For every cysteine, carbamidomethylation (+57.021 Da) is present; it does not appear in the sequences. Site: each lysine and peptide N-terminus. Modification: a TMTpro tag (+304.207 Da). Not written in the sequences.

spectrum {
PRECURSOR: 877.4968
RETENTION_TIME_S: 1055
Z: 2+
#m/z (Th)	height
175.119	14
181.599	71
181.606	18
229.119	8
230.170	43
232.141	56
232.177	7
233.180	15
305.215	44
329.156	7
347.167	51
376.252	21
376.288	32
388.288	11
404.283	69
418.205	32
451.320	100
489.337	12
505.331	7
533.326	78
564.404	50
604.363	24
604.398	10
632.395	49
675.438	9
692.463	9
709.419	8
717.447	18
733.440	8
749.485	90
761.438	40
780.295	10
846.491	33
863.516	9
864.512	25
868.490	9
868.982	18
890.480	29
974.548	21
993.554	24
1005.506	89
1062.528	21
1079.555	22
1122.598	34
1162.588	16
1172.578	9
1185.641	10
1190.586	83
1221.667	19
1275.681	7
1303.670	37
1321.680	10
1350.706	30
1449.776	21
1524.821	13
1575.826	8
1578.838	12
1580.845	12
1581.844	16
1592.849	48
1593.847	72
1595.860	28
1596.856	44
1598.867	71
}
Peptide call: VEVEEDGQLK - 99%
Theoretical neutral mass: 1752.9755 Da; Precursor error: +2.0 ppm; Bonds covered: 9 of 9; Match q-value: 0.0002; Observed mass: 1752.979 Da; Stretches of unproven order: none
Explained peaks:
m/z 451.32: y1
m/z 564.40: y2
m/z 692.46: y3
m/z 749.49: y4
m/z 864.51: y5
m/z 993.55: y6
m/z 1122.60: y7
m/z 1221.67: y8
m/z 1350.71: y9
m/z 404.28: b1
m/z 533.33: b2
m/z 632.40: b3
m/z 761.44: b4
m/z 890.48: b5
m/z 1005.51: b6
m/z 1062.53: b7
m/z 1190.59: b8
m/z 1303.67: b9
m/z 675.44: y3-NH3
m/z 1172.58: b8-H2O
m/z 376.29: a1
m/z 505.33: a2
m/z 604.40: a3
m/z 733.44: a4
m/z 1162.59: a8
m/z 1275.68: a9
m/z 868.49: prec-H2O^2+
m/z 868.98: prec-NH3^2+
m/z 229.12: int. EV
m/z 305.22: tag ion

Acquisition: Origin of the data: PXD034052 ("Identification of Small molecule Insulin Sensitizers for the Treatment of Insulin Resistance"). Derived from Mus musculus. Conditions of this sample: multiplex: pooled TMTpro-16plex channels of mixed experimental conditions. The protease here was trypsin. Setup: Orbitrap Eclipse, HCD.